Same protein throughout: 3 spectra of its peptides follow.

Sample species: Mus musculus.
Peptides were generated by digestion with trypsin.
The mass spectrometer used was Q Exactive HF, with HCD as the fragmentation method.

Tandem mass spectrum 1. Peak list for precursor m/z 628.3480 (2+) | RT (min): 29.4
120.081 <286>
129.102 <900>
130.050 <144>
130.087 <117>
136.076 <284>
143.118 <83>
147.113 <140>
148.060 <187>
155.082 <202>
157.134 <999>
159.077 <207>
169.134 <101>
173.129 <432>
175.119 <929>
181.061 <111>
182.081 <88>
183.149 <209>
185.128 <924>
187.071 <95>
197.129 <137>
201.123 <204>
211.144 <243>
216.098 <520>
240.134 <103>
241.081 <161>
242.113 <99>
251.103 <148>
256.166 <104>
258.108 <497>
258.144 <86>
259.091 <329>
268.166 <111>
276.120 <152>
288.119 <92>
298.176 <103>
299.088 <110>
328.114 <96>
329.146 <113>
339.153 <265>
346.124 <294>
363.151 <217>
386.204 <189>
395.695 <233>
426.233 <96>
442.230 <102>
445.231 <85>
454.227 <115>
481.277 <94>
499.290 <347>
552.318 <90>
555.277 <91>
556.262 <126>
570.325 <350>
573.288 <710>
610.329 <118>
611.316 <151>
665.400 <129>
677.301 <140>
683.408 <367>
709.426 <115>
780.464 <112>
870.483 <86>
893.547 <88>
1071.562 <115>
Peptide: IAAGEKIPLSQE
P(correct): 99%
Interpreted peaks:
y1-H2O 130.050
y1 148.060
a2 157.134
internal GE-CO 159.077
internal LS-CO 173.129
internal IP-CO 183.149
b2 185.128
internal GE 187.071
internal LS 201.123
internal IP 211.144
internal SQ 216.098
internal EK-H2O 240.134
b3 256.166
y2-H2O 258.108
internal EK 258.144
y2-NH3 259.091
y2 276.120
internal PLS 298.176
internal AAGE 329.146
y3-NH3 346.124
y3 363.151
internal AGEK 386.204
internal PLSQ 426.233
b5 442.230
b6-H2O 552.318
y5-H2O 555.277
y5-NH3 556.262
b6 570.325
y5 573.288
b7-H2O 665.400
b7 683.408
b8 780.464
b9 893.547
y10 1071.562

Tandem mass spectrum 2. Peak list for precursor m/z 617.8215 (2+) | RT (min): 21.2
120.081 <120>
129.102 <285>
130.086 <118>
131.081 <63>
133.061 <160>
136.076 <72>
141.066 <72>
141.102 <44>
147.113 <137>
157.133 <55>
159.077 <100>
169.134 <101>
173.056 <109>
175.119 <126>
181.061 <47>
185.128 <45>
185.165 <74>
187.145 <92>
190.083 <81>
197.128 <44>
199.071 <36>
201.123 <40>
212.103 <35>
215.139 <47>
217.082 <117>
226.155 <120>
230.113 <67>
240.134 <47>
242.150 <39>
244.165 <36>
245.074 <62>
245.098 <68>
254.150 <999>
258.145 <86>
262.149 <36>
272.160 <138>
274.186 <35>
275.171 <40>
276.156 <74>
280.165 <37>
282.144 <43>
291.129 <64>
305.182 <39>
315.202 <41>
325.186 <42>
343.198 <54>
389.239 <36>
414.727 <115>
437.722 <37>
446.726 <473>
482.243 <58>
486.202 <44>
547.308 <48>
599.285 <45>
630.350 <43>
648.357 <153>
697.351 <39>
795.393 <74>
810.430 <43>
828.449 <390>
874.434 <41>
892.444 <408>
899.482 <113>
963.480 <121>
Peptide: GTIAPM[+15.9949]TGTIEK
P(correct): 99%
Interpreted peaks:
y1-H2O 129.102
y1-NH3 130.086
a2 131.081
b2-H2O 141.066
y1 147.113
internal IA-CO 157.133
b2 159.077
internal IA 185.128
internal TI-CO 187.145
internal TI-H2O 197.128
internal TI 215.139
a3 244.165
internal PM[+15.9949] 245.098
b3-H2O 254.150
y2-H2O 258.145
b3 272.160
y2 276.156
a4 315.202
b4-H2O 325.186
b4 343.198
y3 389.239
y8-CH4SO^2+ 414.727
y8-H2O^2+ 437.722
y8^2+ 446.726
y9^2+ 482.243
y5 547.308
y6-H2O 630.350
y6 648.357
y7 795.393
y8-CH4SO 828.449
y8-H2O 874.434
y8 892.444
y9-CH4SO 899.482
y9 963.480

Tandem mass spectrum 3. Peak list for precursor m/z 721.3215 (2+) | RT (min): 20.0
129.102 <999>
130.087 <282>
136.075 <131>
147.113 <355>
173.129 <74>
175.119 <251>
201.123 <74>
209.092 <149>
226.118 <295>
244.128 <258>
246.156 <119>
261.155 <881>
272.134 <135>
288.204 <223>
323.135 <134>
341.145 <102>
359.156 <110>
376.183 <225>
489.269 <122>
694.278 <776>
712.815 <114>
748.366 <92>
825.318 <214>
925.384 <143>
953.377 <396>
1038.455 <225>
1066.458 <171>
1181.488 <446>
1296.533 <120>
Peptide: RDGSYDMQIDNK
P(correct): 99%
Interpreted peaks:
y1-H2O 129.102
y1-NH3 130.087
imm. Y 136.075
y1 147.113
y2-NH3 244.128
y2 261.155
b2 272.134
y3-NH3 359.156
y3 376.183
y4 489.269
b6 694.278
precursor-NH3^2+ 712.815
y6 748.366
b7 825.318
a8 925.384
b8 953.377
b9 1066.458
b10 1181.488

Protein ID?
Methylcrotonoyl-CoA carboxylase subunit alpha, mitochondrial (Mccc1, Q99MR8).

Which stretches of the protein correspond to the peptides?
IAAGEKIPLSQE (358-369), RDGSYDMQIDNK (566-577), GTIAPMTGTIEK (644-655).

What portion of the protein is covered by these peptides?
That is 36 of 717 residues, so 5%.